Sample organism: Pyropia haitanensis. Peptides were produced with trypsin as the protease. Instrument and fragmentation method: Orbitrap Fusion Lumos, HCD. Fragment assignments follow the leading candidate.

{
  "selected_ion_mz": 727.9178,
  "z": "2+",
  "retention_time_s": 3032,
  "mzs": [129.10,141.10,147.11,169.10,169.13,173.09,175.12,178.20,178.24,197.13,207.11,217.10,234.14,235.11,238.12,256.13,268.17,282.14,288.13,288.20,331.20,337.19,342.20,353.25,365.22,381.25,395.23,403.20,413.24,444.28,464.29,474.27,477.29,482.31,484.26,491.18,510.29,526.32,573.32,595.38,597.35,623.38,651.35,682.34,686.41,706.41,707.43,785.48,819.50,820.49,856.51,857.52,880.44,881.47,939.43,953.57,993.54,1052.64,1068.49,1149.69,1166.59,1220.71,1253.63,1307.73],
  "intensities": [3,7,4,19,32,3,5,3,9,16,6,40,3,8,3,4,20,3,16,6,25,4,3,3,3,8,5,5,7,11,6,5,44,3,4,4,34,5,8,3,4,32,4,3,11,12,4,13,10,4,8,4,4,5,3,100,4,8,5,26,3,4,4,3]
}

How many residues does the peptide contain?
Peptide length = 14 residues.

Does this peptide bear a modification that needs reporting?
No modifications to list.

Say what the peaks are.
147.11 y1
234.14 y2
331.20 y3
444.28 y4
573.32 y5
686.41 y6
785.48 y7
856.51 y8
953.57 y9
477.29 y9 2+
1052.64 y10
1149.69 y11
235.11 b2
403.20 b4
129.10 y1-H2O
217.10 b2-H2O
288.13 b3-H2O
484.26 b5-H2O
993.54 b10-H2O
207.11 a2
141.10 internal AP-CO
169.10 internal AP
169.13 internal PV-CO
197.13 internal PV
238.12 internal SAP-H2O
256.13 internal SAP
268.17 internal APV
365.22 internal APVP
381.25 internal PAVL
464.29 internal PVPAV
510.29 internal PAVLE
623.38 internal PAVLEI

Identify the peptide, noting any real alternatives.
FSAPVPAVLEIPSK
Confidence in the match: confident, 99%
Not ruled out: none close

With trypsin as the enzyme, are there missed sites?
Zero missed sites.

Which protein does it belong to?
Uncharacterized protein (I4F81_004005, A0ACC3BTQ2, Pyropia yezoensis), residues 93 to 106.

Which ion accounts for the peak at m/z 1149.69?
mz=1149.69; ion=y11; description=the last 11 residues (PVPAVLEIPSK), charge 1+